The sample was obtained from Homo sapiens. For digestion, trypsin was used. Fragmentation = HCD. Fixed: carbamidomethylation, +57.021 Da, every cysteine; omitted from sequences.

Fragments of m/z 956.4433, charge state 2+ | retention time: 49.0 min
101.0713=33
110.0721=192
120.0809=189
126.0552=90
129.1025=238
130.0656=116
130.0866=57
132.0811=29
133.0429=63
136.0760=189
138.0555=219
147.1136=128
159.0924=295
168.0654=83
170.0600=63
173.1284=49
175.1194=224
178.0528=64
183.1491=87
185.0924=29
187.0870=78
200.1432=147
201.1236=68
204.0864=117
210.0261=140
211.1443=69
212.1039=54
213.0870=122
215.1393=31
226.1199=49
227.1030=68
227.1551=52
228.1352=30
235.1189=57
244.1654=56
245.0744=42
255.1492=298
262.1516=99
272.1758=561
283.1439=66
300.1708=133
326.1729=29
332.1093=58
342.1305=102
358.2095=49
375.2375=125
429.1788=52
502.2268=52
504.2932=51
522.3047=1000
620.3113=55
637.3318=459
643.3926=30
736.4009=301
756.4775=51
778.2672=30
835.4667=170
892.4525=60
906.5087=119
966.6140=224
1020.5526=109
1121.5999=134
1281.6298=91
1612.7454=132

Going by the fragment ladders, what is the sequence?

Neutral mass 1910.872 Da (precursor m/z 956.4433, 2+).

y series, read from the C-terminus, starting from water plus a proton (19.018):
y1 175.1194: +156.1016 = R
y2 262.1516: +87.0322 = S
y3 375.2375: +113.0859 = L/I
y4 522.3047: +147.0672 = F
y5 637.3318: +115.0271 = a mass that would fit D
y6 736.4009: +99.0691 = V
y7 835.4667: +99.0658 = V
y8 906.5087: +71.0420 = A
y9 1020.5526: +114.0439 = N
y10 1121.5999: +101.0473 = T
y11 1281.6298: +160.0299 = C(+57.02)
y 1612.7454: +331.1156 = an open gap
From the final y ion to the whole peptide (MH+): 299.13 = an open gap

The b-ion series, read from the N-terminus, with a start of 1.007 (one proton):
b2 300.1708: +299.1635 = possibly L/I + W
b4 502.2268: +202.0560 = possibly D + S

Joining the ladders at b 502.2268 and y 1281.6298: 129.03 = E

Putting the steps together: [gap 299.1635][gap 202.0560]ECTNAVV[gap 115.0271]FLSR. This is not a full sequence. Each L may be isoleucine.

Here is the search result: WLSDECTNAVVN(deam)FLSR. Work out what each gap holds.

The gap of 299.1635 is WL, calculated 299.163.
The gap of 202.0560 is SD, calculated 202.059.
The gap of 115.0271 is N(deam), calculated 115.027.
The whole peptide comes to 1910.883 Da, against 1910.872 measured.

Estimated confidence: 90%
Assigned peaks:
immonium F: 120.0809
immonium C(cam): 133.0429
immonium W: 159.0924
LS-CO internal: 173.1284
y1: 175.1194
LS internal: 201.1236
y2: 262.1516
a2: 272.1758
b2: 300.1708
SDE internal: 332.1093
y3-NH3: 358.2095
y3: 375.2375
b4: 502.2268
y4-H2O: 504.2932
y4: 522.3047
y5-NH3: 620.3113
y5: 637.3318
y6: 736.4009
y7: 835.4667
y8: 906.5087
y9: 1020.5526
y10: 1121.5999
y11: 1281.6298
y14: 1612.7454